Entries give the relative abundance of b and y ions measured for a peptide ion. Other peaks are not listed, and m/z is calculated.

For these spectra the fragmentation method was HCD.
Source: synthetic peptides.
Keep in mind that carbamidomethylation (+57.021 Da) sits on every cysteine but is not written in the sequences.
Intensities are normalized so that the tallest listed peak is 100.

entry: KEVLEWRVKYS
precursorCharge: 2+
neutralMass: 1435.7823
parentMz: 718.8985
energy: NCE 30
peak_mz: [106.050,258.145,269.113,357.213,397.208,470.297,496.277,520.798,584.846,590.330,599.340,652.378,654.851,666.377,785.419,838.457,941.520,967.500,1040.589,1080.584,1168.684,1179.652,1308.695]
ab: [3,26,15,36,15,21,19,5,86,12,18,41,15,64,8,77,12,74,26,85,17,100,51]
label: ["y_1","b_2","y_2","b_3","y_3","b_4","y_4","b_8^2+","b_9^2+","y_9^2+","b_5","y_5","y_10^2+","b_10^2+","b_6","y_6","b_7","y_7","b_8","y_8","b_9","y_9","y_10"]

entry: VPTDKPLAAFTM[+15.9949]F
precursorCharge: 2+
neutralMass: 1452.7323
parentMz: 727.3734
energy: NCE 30
peak_mz: [166.086,197.128,298.176,313.122,413.203,414.169,447.258,520.792,541.298,561.238,571.316,632.275,638.351,644.834,677.839,703.312,751.435,822.472,893.509,913.449,1040.578,1141.625,1156.571,1257.618,1354.671]
ab: [16,21,7,100,15,59,4,10,26,17,16,8,2,12,36,3,12,19,32,10,39,26,5,13,3]
label: ["y_1","b_2","b_3","y_2","b_4","y_3","b_9^2+","b_10^2+","b_5","y_4","b_11^2+","y_5","b_6","b_12^2+","y_12^2+","y_6","b_7","b_8","b_9","y_8","b_10","b_11","y_10","y_11","y_12"]

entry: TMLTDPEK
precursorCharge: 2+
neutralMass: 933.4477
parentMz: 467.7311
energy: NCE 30
peak_mz: [147.113,233.095,276.155,346.180,373.208,488.235,589.283,702.367,833.407]
ab: [7,34,4,3,84,11,31,100,11]
label: ["y_1","b_2","y_2","b_3","y_3","y_4","y_5","y_6","y_7"]

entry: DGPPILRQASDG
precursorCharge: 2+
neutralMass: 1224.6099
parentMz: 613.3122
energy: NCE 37
peak_mz: [173.056,191.066,270.108,278.098,367.161,478.762,480.245,527.288,633.295,746.379,749.430,859.463,877.489,948.526,956.516,1035.558,1053.569]
ab: [5,8,9,3,4,8,3,17,16,27,4,17,3,4,100,2,3]
label: ["b_2","y_2","b_3","y_3","b_4","y_9^2+","b_5","y_10^2+","y_6","y_7","b_7","y_8","b_8","b_9","y_9","b_10","y_10"]

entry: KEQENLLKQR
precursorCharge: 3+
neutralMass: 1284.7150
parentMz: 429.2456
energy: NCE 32
peak_mz: [175.119,216.140,258.145,272.682,303.178,329.224,386.245,431.272,450.767,514.796,515.246,544.357,579.317,629.289,657.441,742.373,771.484,900.526]
ab: [20,5,3,6,37,3,5,100,3,6,5,66,23,14,11,11,12,12]
label: ["y_1","y_3^2+","b_2","y_4^2+","y_2","y_5^2+","y_6^2+","y_3","y_7^2+","y_8^2+","b_4","y_4","y_9^2+","b_5","y_5","b_6","y_6","y_7"]

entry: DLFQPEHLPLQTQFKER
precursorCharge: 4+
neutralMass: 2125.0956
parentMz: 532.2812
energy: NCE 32
peak_mz: [175.119,229.118,290.166,304.162,376.187,382.880,404.719,432.257,466.261,468.749,509.276,525.291,541.626,573.817,579.325,630.359,633.336,698.888,707.383,763.410,808.431,811.936,936.490,1049.574,1146.627,1259.711]
ab: [12,42,2,5,2,2,10,9,13,7,6,7,80,69,50,22,8,63,17,5,33,100,18,7,63,7]
label: ["y_1","b_2","y_4^2+","y_2","b_3","y_9^3+","y_6^2+","y_3","y_11^3+","y_7^2+","y_12^3+","y_8^2+","y_13^3+","y_9^2+","y_4","y_10^2+","y_15^3+","y_11^2+","y_5","y_12^2+","y_6","y_13^2+","y_7","y_8","y_9","y_10"]

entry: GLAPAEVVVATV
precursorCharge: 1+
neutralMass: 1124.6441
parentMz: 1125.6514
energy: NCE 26
peak_mz: [339.203,389.239,410.240,488.308,539.282,587.376,638.351,737.419,836.488,884.509,907.525,955.546,1008.572]
ab: [2,1,3,2,13,2,59,100,84,17,60,4,29]
label: ["b_4","y_4","b_5","y_5","b_6","y_6","b_7","b_8","b_9","y_9","b_10","y_10","b_11"]

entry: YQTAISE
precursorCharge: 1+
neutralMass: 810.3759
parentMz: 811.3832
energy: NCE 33
peak_mz: [148.060,235.092,292.129,348.177,393.177,464.214,577.298]
ab: [3,27,100,9,46,27,5]
label: ["y_1","y_2","b_2","y_3","b_3","b_4","b_5"]

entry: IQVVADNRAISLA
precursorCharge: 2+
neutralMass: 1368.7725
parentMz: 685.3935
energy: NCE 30
peak_mz: [203.139,242.150,290.171,341.218,440.287,448.751,484.270,540.812,584.328,630.393,740.394,744.436,859.463,896.495,930.500,967.532,1029.569,1080.616,1128.637,1167.648,1256.696]
ab: [6,100,4,41,5,2,6,1,3,1,1,16,13,2,37,5,45,11,58,7,2]
label: ["y_2","b_2","y_3","b_3","b_4","b_8^2+","b_9^2+","b_10^2+","b_11^2+","y_6","b_7","y_7","y_8","b_8","y_9","b_9","y_10","b_10","y_11","b_11","y_12"]

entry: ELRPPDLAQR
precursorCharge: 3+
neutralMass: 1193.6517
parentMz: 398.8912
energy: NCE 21
peak_mz: [175.119,187.611,244.153,303.178,350.193,374.215,398.719,399.235,476.770,487.299,533.312,602.326,699.378,708.367]
ab: [9,10,16,59,2,100,9,16,24,39,8,18,4,5]
label: ["y_1","y_3^2+","y_4^2+","y_2","y_6^2+","y_3","y_7^2+","b_3","y_8^2+","y_4","y_9^2+","y_5","y_6","b_6"]

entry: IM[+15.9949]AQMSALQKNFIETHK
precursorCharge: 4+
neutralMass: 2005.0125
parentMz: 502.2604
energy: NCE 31
peak_mz: [147.113,261.127,284.172,332.164,385.219,460.222,508.780,514.262,572.809,591.263,616.810,627.346,629.351,664.870,690.344,708.386,773.906,774.414,888.457,1016.552]
ab: [31,44,25,25,38,100,19,100,12,31,25,38,56,69,6,44,25,56,50,38]
label: ["y_1","b_2","y_2","b_3","y_3","b_4","y_8^2+","y_4","y_9^2+","b_5","b_11^2+","y_5","y_10^2+","y_11^2+","b_12^2+","y_12^2+","y_13^2+","y_6","y_7","y_8"]

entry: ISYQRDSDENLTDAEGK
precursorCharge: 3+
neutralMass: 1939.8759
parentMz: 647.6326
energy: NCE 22
peak_mz: [201.123,204.134,310.648,333.177,367.190,382.190,404.214,424.211,425.706,483.220,488.733,492.245,519.241,546.246,547.741,604.763,620.289,661.305,711.828,725.326,733.373,769.342,789.356,804.860,847.416,850.405,869.382,870.887,914.403,965.432,976.458,1091.485,1094.475,1208.518]
ab: [29,10,2,3,4,2,7,7,2,11,3,2,18,2,21,62,100,52,8,7,25,6,17,2,18,2,8,90,81,5,4,2,7,9]
label: ["b_2","y_2","y_6^2+","y_3","y_7^2+","b_6^2+","y_4","y_8^2+","b_7^2+","b_8^2+","y_9^2+","b_4","y_5","y_10^2+","b_9^2+","b_10^2+","y_6","b_11^2+","b_12^2+","y_13^2+","y_7","b_13^2+","y_14^2+","b_14^2+","y_8","b_7","b_15^2+","y_15^2+","y_16^2+","b_8","y_9","y_10","b_9","b_10"]